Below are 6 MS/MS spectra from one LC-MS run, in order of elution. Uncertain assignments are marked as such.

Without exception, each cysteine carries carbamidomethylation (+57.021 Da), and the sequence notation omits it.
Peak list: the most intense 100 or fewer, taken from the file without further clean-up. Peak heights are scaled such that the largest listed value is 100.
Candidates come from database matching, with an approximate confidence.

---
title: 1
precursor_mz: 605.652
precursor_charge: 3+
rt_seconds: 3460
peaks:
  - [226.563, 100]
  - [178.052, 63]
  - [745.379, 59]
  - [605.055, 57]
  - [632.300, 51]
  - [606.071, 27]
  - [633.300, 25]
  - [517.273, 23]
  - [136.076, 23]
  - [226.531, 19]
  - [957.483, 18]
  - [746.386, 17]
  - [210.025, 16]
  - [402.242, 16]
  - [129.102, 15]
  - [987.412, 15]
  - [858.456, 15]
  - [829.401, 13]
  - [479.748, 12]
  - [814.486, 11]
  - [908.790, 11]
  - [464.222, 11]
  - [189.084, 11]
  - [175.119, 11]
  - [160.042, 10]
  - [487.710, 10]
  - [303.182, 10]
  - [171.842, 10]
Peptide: SEKHIYAQIIDDVAGR - fairly confident, 90%
Explained peaks: 136.08 (Y immonium) | 175.12 (y1) | 189.08 (a2) | 303.18 (y3) | 402.24 (y4) | 464.22 (b4-H2O) | 517.27 (y5) | 632.30 (y6) | 633.30 (y6 isotope) | 745.38 (y7) | 746.39 (y7 isotope) | 858.46 (y8) | 957.48 (b8)

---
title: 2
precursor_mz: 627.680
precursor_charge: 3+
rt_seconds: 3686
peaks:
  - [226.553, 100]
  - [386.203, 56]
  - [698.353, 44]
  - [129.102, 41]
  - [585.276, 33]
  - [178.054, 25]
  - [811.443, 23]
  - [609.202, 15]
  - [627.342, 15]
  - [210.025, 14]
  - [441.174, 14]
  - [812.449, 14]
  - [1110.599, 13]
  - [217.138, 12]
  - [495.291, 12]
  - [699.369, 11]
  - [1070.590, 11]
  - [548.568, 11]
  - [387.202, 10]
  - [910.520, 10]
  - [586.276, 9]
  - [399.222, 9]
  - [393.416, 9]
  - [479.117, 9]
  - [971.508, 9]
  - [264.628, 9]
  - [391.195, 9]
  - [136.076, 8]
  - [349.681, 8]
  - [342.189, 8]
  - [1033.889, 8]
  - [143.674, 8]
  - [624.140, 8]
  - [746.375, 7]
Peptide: MLKELGVEAVIIGHSER - fairly confident, 90%
Explained peaks: 217.14 (a2) | 264.63 (y4²⁺) | 349.68 (y6²⁺) | 391.20 (y3) | 399.22 (internal-ELGV) | 585.28 (y5) | 586.28 (y5 isotope) | 698.35 (y6) | 811.44 (y7) | 812.45 (y7 isotope) | 910.52 (y8) | 971.51 (b9) | 1070.59 (b10) | 1110.60 (y10)

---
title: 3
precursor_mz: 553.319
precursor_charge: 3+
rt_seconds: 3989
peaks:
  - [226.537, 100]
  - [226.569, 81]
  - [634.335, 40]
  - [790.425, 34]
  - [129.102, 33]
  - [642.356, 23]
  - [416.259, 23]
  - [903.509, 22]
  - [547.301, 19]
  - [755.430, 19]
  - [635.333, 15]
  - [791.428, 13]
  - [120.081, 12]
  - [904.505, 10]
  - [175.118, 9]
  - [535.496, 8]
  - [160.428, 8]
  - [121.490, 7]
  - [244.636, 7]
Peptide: SKLGANAILGVSMAVAR - fairly confident, 90%
Explained peaks: 175.12 (y1) | 416.26 (y4) | 547.30 (y5) | 634.34 (y6) | 635.33 (y6 isotope) | 642.36 (b7) | 755.43 (b8) | 790.43 (y8) | 791.43 (y8 isotope) | 903.51 (y9) | 904.51 (y9 isotope)

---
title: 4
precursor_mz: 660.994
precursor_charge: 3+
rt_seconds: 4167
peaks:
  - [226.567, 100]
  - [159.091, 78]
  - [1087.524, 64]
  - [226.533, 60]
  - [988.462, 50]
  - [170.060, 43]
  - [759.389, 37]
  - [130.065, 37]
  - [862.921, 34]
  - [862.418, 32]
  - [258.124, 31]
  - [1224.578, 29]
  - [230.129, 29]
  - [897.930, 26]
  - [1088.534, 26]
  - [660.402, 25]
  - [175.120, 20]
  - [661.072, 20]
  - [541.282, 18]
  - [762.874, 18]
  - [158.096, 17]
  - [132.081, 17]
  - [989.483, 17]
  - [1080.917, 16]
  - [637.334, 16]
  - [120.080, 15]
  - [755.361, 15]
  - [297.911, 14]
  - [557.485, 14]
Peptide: WASLADIHVNDAFGTAHR - tentative, 45% / WASLADLHVNDAFGTAHR - tentative, 45%
Leucine and isoleucine cannot be told apart here.
Explained peaks under the best match: 120.08 (F immonium) | 159.09 (W immonium) | 175.12 (y1) | 230.13 (a2) | 258.12 (b2) | 541.28 (y5) | 759.39 (y7) | 862.42 (y16²⁺) | 862.92 (y16²⁺ isotope) | 897.93 (y17²⁺) | 988.46 (y9) | 1087.52 (y10) | 1088.53 (y10 isotope) | 1224.58 (y11)

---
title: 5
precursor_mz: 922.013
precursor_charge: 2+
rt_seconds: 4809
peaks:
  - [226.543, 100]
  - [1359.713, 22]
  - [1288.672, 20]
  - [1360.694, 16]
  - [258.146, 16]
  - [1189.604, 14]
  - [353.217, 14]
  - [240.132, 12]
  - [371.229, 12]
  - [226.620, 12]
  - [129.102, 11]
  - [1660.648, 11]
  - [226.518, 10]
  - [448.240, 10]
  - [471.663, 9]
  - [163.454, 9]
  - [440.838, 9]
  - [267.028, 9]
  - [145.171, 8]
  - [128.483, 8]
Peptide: GVTLIAVNTDAQVLDVSK - fairly confident, 90%
Explained peaks: 129.10 (a2) | 240.13 (b3-H2O) | 258.15 (b3) | 353.22 (b4-H2O) | 371.23 (b4) | 448.24 (y4) | 1189.60 (y11) | 1288.67 (y12) | 1359.71 (y13)

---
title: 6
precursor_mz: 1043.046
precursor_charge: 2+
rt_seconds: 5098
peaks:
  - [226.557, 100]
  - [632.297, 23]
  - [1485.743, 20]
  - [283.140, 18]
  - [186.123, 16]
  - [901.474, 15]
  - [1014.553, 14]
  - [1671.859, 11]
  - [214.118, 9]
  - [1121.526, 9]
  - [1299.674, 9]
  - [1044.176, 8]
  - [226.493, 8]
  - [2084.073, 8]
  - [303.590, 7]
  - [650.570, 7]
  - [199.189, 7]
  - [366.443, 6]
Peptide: NVSISVGEGEVLGLVGENGAGK - fairly confident, 90%
Explained peaks: 186.12 (a2) | 214.12 (b2) | 283.14 (b3-H2O) | 632.30 (y7) | 901.47 (y10) | 1014.55 (y11) | 1299.67 (y14) | 1485.74 (y16) | 1671.86 (y18)

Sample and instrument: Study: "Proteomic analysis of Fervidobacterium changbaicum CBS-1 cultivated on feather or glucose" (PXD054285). The sample is from Fervidobacterium changbaicum. Comparative shotgun proteomics of the thermophilic bacterium Fervidobacterium changbaicum CBS-1 grown anaerobically on chicken feather or glucose as sole carbon source. Cellular proteome and exoproteome were analysed to find enzymes involved in feather keratin degradation. Conditions of this sample: strain: CBS-1; genome: CP026721. The proteins were cleaved with trypsin. Instrument for these spectra: Orbitrap Exploris 480.